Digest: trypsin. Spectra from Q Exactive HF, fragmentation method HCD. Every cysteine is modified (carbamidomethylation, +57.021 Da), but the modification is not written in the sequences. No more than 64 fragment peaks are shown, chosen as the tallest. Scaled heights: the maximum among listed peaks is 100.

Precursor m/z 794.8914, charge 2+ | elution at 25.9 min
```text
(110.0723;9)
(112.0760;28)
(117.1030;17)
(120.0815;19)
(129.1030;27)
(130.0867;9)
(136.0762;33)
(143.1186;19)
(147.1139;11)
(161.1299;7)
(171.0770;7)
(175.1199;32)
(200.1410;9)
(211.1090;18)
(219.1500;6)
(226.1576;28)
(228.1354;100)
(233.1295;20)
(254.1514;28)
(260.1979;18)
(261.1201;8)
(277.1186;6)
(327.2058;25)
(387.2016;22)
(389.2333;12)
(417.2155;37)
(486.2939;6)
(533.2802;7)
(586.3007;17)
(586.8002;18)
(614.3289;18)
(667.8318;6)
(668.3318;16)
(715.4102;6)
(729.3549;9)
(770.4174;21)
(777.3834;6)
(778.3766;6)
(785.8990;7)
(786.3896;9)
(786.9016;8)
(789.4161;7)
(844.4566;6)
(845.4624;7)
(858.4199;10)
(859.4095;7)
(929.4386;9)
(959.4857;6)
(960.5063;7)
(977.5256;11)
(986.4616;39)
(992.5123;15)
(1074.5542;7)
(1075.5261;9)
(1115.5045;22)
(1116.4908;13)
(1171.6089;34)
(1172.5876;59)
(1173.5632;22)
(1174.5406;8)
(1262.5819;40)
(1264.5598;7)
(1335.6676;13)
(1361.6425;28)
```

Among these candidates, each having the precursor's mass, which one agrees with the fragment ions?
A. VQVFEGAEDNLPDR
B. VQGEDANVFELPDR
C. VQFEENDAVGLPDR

Chosen: A (VQVFEGAEDNLPDR). Per candidate, the matched b and y ions number 11 for A, 4 for B and 4 for C.

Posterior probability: 99%
Peaks accounted for: 120.0815 [imm F] | 175.1199 [y1] | 200.1410 [a2] | 211.1090 [b2-NH3] | 228.1354 [b2] | 327.2058 [b3] | 387.2016 [y3] | 614.3289 [y5] | 729.3549 [y6] | 929.4386 [y8] | 986.4616 [y9] | 1115.5045 [y10] | 1262.5819 [y11] | 1361.6425 [y12]